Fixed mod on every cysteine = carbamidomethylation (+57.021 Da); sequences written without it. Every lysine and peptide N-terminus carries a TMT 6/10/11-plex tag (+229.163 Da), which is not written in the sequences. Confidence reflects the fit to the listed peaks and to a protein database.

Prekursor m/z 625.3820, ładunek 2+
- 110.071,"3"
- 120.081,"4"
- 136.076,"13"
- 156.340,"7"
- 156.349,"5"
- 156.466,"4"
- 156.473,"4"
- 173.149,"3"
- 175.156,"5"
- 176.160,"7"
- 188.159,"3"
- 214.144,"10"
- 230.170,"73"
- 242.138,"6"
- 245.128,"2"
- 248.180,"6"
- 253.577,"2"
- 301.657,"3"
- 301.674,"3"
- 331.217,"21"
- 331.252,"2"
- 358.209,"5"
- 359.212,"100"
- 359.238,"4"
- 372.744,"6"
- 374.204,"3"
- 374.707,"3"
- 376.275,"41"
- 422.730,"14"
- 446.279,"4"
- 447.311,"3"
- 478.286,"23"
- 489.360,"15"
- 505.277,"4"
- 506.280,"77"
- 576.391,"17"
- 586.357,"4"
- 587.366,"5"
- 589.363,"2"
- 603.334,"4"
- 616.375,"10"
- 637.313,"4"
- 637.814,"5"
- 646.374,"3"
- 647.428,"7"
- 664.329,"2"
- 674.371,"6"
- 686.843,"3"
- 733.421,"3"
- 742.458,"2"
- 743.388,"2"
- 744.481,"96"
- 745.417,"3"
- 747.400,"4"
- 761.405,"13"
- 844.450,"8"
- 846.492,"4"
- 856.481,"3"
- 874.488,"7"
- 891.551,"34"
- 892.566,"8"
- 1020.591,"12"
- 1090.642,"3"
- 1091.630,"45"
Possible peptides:
- EFPASLK, 99%
Elemental formula: C53[13C]8H98N10[15N]2O15; Theoretical neutral mass: 1248.7484 Da; Mass error: +0.9 ppm; Share of listed intensity explained: 71%; Bonds covered: 6 of 6; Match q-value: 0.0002; Species: Oceanidesulfovibrio marinus; Measured neutral mass: 1248.749 Da; Order not shown by the fragments: none
Fragment matches:
376.275	y1
489.360	y2
576.391	y3
647.428	y4
744.481	y5
372.744	y5^2+
891.551	y6
446.279	y6^2+
359.212	b1
506.280	b2
603.334	b3
674.371	b4
761.405	b5
874.488	b6
743.388	b5-H2O
856.481	b6-H2O
331.217	a1
478.286	a2
646.374	a4
846.492	a6
616.375	p-H2O^2+
245.128	internal FP
120.081	immonium F
230.170	cleaved tag

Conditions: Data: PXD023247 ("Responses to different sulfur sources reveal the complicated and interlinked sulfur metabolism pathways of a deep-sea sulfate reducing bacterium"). Sample source (organism): Oceanidesulfovibrio marinus. Recorded for this sample: run type: fraction series; strain: CS1; material: cells. Proteins were cut into peptides with trypsin. How were the spectra acquired? On Q Exactive Plus, using HCD.